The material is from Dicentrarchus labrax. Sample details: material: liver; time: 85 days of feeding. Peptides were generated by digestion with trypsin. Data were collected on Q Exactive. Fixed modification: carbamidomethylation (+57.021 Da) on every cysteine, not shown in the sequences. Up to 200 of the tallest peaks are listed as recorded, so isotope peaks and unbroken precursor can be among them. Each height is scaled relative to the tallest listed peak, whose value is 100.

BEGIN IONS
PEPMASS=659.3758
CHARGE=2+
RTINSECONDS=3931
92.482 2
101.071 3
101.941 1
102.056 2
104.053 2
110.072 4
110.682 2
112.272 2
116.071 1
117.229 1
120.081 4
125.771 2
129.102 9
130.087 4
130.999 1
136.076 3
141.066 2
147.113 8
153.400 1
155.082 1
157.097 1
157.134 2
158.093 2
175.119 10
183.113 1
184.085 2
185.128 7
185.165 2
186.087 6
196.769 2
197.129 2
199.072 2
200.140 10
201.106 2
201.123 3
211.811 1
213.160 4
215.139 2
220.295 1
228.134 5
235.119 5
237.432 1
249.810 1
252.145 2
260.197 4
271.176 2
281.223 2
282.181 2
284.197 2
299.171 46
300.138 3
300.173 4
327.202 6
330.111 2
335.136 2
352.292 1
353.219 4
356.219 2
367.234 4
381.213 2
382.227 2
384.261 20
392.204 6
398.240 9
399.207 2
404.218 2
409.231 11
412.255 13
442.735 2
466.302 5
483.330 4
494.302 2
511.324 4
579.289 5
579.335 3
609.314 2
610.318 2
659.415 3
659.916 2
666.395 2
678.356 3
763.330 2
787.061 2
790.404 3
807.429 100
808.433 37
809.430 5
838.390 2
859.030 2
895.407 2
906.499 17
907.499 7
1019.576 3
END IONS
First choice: LANIVPMAVPHR
Assignment confidence: 99%
Formula: C59H100N18O14S | Precursor mass error: -1.3 ppm | Matched intensity: 73% | Bonds covered: 7 of 11 | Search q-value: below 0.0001 | Stretches of unproven order: L1-A2, P6-M7, A8-V9, P10-H11
Fragment matches: 104.053 is imm. M, 110.072 is imm. H, 157.134 is a(2), 158.093 is y(1)-NH3, 175.119 is y(1), 185.128 is b(2), 185.165 is internal-IV-CO, 186.087 is internal-AN, 197.129 is internal-VP, 200.140 is internal-NI-CO, 213.160 is internal-IV, 228.134 is internal-NI, 235.119 is internal-PH, 271.176 is a(3), 299.171 is b(3), 300.138 is internal-PMA, 300.173 is b(3) isotope, 327.202 is internal-NIV, 384.261 is a(4), 392.204 is y(3)-NH3, 398.240 is internal-ANIV, 399.207 is internal-VPMA, 404.218 is y(7)++, 409.231 is y(3), 412.255 is b(4), 483.330 is a(5), 494.302 is b(5)-NH3, 511.324 is b(5), 579.335 is y(5), 790.404 is y(7)-NH3, 807.429 is y(7), 808.433 is y(7) isotope, 809.430 is y(7) 2nd isotope, 906.499 is y(8), 907.499 is y(8) isotope, 1019.576 is y(9)